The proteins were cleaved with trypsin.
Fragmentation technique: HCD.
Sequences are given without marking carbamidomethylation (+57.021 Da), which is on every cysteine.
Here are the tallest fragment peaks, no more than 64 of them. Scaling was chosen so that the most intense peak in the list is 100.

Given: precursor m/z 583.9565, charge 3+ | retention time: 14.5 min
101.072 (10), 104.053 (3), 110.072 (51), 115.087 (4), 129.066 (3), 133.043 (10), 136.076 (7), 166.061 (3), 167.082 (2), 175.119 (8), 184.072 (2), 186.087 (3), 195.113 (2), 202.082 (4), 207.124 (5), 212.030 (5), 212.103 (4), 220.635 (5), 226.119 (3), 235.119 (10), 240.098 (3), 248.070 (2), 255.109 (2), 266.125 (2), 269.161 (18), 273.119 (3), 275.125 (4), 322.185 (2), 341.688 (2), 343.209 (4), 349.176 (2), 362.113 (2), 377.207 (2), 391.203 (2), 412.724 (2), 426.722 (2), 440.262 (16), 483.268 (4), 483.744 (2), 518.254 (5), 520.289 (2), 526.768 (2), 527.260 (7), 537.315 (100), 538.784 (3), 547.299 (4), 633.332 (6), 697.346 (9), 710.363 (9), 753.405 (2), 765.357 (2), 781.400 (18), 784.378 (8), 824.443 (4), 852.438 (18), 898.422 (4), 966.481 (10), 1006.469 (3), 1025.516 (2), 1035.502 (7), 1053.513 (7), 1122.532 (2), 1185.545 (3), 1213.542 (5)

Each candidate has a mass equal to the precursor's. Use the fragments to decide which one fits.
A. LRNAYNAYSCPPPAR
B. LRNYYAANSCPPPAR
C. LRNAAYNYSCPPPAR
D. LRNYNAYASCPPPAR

(B)

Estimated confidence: 0.99
Peak annotations: 537.32 = y5, 269.16 = y5^2, 781.40 = b6, 852.44 = b7, 440.26 = y4, 966.48 = b8, 133.04 = imm C(cam), 697.35 = y6, 710.36 = b5, 175.12 = y1, 784.38 = y7, 136.08 = imm Y, 1035.50 = b9-H2O, 527.26 = b9^2, 1053.51 = b9, 1213.54 = b10, 518.25 = b9-H2O^2, 220.64 = y4^2, 343.21 = y3, 898.42 = y8, 547.30 = b4, 202.08 = int(NS), 824.44 = a7, 273.12 = int(ANS), 186.09 = int(AN), 1185.55 = y11-H2O, 1025.52 = a9, 248.07 = int(SC), 426.72 = b7^2, 483.74 = b8^2, 255.11 = int(ANS-H2O), 349.18 = y6^2, 391.20 = b6^2, 362.11 = int(NSC), 520.29 = y5-NH3, 753.41 = a6, 195.11 = int(PP), 184.07 = int(NS-H2O)